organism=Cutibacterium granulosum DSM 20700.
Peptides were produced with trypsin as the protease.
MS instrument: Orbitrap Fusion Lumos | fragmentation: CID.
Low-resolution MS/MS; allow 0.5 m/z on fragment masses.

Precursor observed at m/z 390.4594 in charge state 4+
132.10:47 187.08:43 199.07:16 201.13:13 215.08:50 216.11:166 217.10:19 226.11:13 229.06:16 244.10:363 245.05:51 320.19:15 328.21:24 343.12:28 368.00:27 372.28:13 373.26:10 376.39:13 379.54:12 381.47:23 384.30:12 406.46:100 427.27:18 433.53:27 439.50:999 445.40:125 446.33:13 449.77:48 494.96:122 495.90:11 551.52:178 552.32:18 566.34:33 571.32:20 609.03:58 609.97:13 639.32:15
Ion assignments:
445.40 → y7 2+
494.96 → y8 2+ +V
551.52 → y9 2+ +L
368.00 → y9 3+
609.03 → y10 2+ +D
406.46 → y10 3+
439.50 → y11 3+ +V
244.10 → b2 +GW
343.12 → b3 +V
216.11 → a2
Best candidate: GWVDLVIHPHETR
Reliability: 0.99
Runners-up: none
Mods: none
Molecular formula: C71H107N21O19
Precursor error: +2.1 ppm
Matched intensity: 78%
Bond coverage: 5 of 12
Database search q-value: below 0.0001
Measured neutral mass: 1557.808 Da
Residues the ladder does not order: G1-W2, I7-R13